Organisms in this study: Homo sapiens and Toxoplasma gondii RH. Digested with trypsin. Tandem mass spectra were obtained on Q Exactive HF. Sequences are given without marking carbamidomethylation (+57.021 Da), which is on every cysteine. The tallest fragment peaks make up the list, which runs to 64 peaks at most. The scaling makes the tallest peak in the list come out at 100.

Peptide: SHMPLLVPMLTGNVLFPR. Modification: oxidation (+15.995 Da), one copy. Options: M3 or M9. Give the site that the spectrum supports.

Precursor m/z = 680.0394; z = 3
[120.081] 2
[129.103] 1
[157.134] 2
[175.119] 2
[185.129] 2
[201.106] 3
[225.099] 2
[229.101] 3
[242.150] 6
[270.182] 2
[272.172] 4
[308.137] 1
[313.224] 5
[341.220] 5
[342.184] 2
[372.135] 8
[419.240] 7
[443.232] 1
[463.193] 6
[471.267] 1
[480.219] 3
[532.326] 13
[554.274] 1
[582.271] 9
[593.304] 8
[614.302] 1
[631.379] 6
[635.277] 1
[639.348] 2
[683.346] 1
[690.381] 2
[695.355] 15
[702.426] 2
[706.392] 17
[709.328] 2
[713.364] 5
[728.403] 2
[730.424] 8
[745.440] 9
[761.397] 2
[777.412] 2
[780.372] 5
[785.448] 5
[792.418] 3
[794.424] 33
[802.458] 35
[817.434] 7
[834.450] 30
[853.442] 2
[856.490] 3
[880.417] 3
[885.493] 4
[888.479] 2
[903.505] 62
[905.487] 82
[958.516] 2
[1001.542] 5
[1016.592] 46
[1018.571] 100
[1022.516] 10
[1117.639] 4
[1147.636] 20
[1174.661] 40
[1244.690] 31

Assigned site M3: SHM[+15.9949]PLLVPMLTGNVLFPR. The ions b7+ at 794.424, y10+ at 1147.636 and y11+ at 1244.690 fit M3 and not M9.

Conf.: 99%
Marked peaks: 903.505 y8+, 1016.592 y9+, 802.458 y7+, 794.424 b7+, 1244.690 y11+, 1147.636 y10+, 695.355 b6+, 532.326 y4+, 1022.516 b9+, 745.440 y6+, 582.271 b5+, 730.424 b7-CH4SO+, 372.135 b3+, 419.240 y3+, 885.493 y8-H2O+, 272.172 y2+, 229.101 internal PM, 201.106 internal PM-CO, 225.099 b2+, 958.516 b9-CH4SO+, 175.119 y1+, 120.081 imm(F), 342.184 internal PML, 728.403 y6-NH3+, 554.274 a5+, 614.302 internal PMLTGN, 308.137 b3-CH4SO+, 471.267 internal M[+15.9949]PLL, 443.232 internal PMLT